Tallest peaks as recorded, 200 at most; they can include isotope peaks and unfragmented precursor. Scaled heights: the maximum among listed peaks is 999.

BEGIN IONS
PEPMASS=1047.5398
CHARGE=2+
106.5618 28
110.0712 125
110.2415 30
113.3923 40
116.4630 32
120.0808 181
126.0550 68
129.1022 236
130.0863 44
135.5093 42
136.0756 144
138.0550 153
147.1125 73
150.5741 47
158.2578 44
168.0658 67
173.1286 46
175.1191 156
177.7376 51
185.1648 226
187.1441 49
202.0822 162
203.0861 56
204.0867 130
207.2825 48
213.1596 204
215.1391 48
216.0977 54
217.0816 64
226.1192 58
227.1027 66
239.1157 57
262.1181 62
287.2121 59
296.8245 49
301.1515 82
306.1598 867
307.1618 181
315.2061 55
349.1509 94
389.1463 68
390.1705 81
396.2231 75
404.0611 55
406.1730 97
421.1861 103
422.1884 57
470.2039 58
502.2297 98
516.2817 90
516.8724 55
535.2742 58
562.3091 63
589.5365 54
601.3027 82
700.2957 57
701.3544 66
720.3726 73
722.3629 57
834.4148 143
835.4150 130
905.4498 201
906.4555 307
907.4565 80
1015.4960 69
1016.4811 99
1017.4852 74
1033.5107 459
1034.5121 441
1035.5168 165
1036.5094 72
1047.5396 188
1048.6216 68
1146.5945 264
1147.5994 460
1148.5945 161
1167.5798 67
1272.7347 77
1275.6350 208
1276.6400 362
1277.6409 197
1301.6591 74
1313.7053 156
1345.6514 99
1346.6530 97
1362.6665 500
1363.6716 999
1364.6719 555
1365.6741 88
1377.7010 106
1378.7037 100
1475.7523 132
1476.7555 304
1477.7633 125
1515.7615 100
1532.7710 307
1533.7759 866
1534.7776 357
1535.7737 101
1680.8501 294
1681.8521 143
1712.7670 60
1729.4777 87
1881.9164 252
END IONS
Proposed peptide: LVSNFGLSEIQANSVLDMR with an M+1 precursor
Probability: 90%
Modified residues: none; Molecular formula: C90H149N25O30S; Intensity explained: 69%; Bonds covered: 13 of 18; Measured neutral mass: 2093.065 Da (M+1 peak)
Identified fragments:
mz,ion
175.1191,y1
306.1598,y2
421.1861,y3
720.3726,y6
834.4148,y7
905.4498,y8
1033.5107,y9
1146.5945,y10
1275.6350,y11
1362.6665,y12
1475.7523,y13
1532.7710,y14
213.1596,b2
1015.4960,y9-H2O
1016.4811,y9-NH3
1345.6514,y12-NH3
396.2231,b4-H2O
601.3027,b6-NH3
185.1648,a2
301.1515,int VSN
349.1509,int SNF
406.1730,int SNFG
120.0808,imm. F
307.1618,y2 M+1
422.1884,y3 M+1
835.4150,y7 M+1
906.4555,y8 M+1
907.4565,y8 M+2
1017.4852,y9-NH3 M+1
1034.5121,y9 M+1
1035.5168,y9 M+2
1036.5094,y9 M+3
1147.5994,y10 M+1
1148.5945,y10 M+2
1276.6400,y11 M+1
1277.6409,y11 M+2
1346.6530,y12-NH3 M+1
1363.6716,y12 M+1
1364.6719,y12 M+2
1365.6741,y12 M+3
1476.7555,y13 M+1
1477.7633,y13 M+2
1533.7759,y14 M+1
1534.7776,y14 M+2
1535.7737,y14 M+3

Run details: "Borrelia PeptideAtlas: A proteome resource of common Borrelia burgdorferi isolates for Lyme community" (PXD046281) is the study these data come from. Source species: Borreliella burgdorferi.